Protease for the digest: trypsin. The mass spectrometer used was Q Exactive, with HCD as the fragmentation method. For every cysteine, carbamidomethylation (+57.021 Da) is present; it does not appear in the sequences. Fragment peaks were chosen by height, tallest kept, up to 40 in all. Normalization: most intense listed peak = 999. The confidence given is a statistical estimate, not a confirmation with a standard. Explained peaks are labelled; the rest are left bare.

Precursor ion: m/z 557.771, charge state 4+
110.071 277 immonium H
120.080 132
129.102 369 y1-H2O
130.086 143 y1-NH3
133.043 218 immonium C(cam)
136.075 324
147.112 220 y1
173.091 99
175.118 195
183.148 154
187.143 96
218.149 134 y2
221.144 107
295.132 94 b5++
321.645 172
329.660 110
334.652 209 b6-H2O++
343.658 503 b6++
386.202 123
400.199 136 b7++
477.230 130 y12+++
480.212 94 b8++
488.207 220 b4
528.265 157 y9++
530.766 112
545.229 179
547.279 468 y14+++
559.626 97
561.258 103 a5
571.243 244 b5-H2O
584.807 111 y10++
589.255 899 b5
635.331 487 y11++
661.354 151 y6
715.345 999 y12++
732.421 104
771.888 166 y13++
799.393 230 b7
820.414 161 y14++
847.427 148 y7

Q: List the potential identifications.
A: SRDETPLCTIAHWQDSLAK [99%]